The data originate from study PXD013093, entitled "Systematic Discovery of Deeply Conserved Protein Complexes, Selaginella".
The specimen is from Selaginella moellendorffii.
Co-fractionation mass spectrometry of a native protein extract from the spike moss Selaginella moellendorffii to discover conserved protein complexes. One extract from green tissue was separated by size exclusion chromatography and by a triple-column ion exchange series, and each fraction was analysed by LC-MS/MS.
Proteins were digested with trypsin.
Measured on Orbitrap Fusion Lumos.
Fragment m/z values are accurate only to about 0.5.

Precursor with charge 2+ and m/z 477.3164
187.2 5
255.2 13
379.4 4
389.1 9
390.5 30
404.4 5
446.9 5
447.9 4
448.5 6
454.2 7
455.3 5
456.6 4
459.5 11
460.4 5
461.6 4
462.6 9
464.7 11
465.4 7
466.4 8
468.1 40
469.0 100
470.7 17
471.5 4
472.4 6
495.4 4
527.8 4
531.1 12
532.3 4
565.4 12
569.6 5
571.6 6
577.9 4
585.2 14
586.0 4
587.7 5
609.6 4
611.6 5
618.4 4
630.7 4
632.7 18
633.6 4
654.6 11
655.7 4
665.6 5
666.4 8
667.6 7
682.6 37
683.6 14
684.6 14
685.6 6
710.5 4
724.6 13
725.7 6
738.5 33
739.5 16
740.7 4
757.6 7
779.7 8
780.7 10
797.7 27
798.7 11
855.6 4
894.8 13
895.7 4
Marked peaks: 472.4 y4, 571.6 y5, 797.7 y7, 569.6 b5, 682.6 b6, 779.7 b7, 255.2 y2-NH3, 780.7 y7-NH3, 465.4 b4-NH3, 665.6 b6-NH3, 654.6 a6, 390.5 b7 2+ or y7-H2O 2+, 468.1 precursor-H2O 2+, 683.6 b6 M+1, 798.7 y7 M+1
Peptide matches:
1) RLLVSLPR	99%
Modified residues: none
Theoretical neutral mass: 952.6182 Da
Error: +0.1 ppm
Intensity explained: 33%
Bond coverage: 6 of 7
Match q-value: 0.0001
Precursor neutral mass: 952.618 Da